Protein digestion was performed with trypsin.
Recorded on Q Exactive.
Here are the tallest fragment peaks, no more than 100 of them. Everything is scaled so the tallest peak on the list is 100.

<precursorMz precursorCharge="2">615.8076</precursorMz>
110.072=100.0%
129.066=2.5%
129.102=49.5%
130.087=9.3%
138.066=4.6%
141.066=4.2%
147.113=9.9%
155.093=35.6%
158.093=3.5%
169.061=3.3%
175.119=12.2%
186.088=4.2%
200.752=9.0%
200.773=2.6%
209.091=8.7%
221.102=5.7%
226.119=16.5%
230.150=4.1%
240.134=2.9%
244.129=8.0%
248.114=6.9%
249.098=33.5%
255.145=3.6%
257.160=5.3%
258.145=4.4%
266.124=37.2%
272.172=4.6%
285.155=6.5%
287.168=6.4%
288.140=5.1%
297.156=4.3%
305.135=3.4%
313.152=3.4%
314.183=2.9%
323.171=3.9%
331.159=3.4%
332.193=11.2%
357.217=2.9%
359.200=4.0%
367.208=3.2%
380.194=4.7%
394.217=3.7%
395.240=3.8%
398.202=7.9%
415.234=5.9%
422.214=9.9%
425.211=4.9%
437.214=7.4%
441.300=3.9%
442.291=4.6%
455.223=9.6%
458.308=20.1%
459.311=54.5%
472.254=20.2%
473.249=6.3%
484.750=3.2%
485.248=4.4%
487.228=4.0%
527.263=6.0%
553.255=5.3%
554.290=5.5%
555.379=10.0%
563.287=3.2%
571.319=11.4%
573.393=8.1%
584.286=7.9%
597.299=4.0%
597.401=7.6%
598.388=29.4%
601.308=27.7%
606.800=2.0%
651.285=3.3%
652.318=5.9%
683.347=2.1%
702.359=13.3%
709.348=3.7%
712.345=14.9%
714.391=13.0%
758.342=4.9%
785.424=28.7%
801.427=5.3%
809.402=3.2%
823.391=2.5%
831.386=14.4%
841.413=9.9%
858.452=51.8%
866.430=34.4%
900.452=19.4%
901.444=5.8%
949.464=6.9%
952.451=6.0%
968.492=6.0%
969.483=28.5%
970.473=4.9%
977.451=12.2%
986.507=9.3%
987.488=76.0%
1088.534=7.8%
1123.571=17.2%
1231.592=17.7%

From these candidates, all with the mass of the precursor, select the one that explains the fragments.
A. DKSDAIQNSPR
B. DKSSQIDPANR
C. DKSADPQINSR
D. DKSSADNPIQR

(A)

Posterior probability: 99%
Identified fragments: 175.119 y1; 272.172 y2; 359.200 y3; 473.249 y4; 601.308 y5; 714.391 y6; 785.424 y7; 900.452 y8; 987.488 y9; 244.129 b2; 331.159 b3; 158.093 y1-NH3; 255.145 y2-NH3; 584.286 y5-NH3; 969.483 y9-H2O; 970.473 y9-NH3; 485.248 y9-H2O++; 226.119 b2-H2O; 313.152 b3-H2O; 606.800 prec-H2O++